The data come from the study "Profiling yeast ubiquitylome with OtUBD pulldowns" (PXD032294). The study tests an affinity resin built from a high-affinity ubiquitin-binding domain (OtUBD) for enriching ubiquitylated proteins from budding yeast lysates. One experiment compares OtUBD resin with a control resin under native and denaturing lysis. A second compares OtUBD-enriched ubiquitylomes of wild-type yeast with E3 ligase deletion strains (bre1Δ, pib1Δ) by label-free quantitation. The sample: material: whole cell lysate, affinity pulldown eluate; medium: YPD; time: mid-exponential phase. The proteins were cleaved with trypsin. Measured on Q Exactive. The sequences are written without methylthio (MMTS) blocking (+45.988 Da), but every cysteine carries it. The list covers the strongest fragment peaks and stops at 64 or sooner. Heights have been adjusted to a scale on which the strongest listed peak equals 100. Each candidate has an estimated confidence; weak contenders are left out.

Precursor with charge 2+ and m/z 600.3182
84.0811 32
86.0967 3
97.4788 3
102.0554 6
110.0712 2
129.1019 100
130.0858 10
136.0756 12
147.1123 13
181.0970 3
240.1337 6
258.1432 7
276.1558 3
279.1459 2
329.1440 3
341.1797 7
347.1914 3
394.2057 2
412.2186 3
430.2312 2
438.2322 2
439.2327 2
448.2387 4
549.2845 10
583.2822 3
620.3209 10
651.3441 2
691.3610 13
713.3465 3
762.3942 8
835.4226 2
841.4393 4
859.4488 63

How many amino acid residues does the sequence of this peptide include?
It contains 12 residues.

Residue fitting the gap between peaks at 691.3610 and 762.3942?
Here the gap is 71.0332, a match for alanine (A) with its residue mass of 71.0371.

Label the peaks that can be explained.
147.11: y1
276.16: y2
347.19: y3
448.24: y4
549.28: y5
620.32: y6
691.36: y7
762.39: y8
859.45: y9
430.23: y9++
341.18: b3
438.23: b4
651.34: b7
129.10: y1-H2O
130.09: y1-NH3
258.14: y2-H2O
841.44: y9-H2O
835.42: b9-H2O
240.13: int PAA
412.22: int PAAAT
84.08: imm. K-NH3
102.06: imm. E

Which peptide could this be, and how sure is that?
{"[Gln->pyro-Glu]-QTKPAAATTAEK": 0.99}

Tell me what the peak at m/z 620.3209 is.
Peak at m/z 620.3209, assigned y6: the last 6 residues (ATTAEK), charge 1+.

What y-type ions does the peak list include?
y1, y2, y3, y4, y5, y6, y7, y8 and y9.

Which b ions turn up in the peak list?
b3, b4 and b7.